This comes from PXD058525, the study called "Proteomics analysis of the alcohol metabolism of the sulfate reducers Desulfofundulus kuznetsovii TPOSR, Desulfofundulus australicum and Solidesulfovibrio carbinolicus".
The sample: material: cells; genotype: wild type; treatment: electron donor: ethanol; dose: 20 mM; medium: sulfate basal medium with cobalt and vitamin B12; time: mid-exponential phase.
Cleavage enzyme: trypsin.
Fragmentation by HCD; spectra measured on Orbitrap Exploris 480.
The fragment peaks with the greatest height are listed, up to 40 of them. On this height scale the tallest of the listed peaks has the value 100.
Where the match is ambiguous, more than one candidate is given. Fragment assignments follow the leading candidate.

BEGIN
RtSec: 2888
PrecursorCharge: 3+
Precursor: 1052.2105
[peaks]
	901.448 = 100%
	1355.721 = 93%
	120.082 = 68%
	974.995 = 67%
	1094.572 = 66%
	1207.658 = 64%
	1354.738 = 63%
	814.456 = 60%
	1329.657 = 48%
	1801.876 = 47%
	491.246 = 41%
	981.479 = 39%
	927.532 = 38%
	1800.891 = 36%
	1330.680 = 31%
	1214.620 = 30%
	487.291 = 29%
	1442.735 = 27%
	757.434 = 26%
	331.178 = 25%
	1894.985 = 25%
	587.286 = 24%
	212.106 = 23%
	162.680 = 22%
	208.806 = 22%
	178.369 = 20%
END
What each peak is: 487.291 -> y5; 757.434 -> y8; 814.456 -> y9; 927.532 -> y10; 1214.620 -> y13; 1329.657 -> y14; 1442.735 -> y15; 1800.891 -> y19; 981.479 -> b8; 491.246 -> b8^2; 1094.572 -> b9; 1207.658 -> b10; 1354.738 -> b11; 212.106 -> int PGG; 587.286 -> int PGGFLD; 120.082 -> F immonium
Possible identities:
  TRIDAYNFLIFPGGFLDGDDLGAAQAAAVR [0.90]
Precursor error: +6.8 ppm
Matched intensity: 60%
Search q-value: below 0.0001
Protein: Phosphoribosylformylglycinamidine synthase (C3Y92_11965, A0A4P6HRH7)
Measured neutral mass: 3153.610 Da
Order not shown by the fragments: T1-F8, P12-F15, G18-D20, A23-Q25, A26-R30